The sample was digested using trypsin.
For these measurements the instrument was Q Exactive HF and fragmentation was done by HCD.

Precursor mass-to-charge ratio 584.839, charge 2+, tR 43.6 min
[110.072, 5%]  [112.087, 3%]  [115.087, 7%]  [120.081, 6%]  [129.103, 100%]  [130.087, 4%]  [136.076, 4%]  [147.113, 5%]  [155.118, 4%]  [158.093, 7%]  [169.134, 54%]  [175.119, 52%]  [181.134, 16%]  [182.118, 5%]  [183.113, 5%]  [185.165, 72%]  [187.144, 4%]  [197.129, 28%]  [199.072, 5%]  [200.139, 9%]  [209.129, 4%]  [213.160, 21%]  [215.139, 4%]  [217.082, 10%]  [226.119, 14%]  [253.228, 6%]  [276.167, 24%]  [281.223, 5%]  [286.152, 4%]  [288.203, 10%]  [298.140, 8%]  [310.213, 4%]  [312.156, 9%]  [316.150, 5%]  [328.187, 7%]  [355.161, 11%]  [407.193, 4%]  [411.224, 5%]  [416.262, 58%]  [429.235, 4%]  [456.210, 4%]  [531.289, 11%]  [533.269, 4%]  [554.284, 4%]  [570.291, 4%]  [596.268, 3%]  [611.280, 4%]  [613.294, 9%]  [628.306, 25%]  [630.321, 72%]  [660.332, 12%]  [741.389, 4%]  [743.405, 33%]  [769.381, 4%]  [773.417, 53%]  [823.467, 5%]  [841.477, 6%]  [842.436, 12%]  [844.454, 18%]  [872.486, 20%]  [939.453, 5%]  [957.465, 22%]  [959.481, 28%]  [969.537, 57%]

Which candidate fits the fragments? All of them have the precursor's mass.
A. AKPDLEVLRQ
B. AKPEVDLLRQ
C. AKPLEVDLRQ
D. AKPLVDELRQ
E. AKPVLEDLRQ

E, that is, AKPVLEDLRQ. Series b and y, matched ions: 4 for A, 4 for B, 5 for C, 5 for D and 7 for E.

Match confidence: 0.98
Annotated peaks:
- 416.262: y3
- 969.537: y8
- 773.417: y6
- 872.486: y7
- 660.332: y5
- 531.289: y4
- 200.139: b2
- 183.113: b2-NH3
- 310.213: internal PVL
- 554.284: internal PVLED
- 286.152: y2-NH3
- 112.087: R-NH3 immonium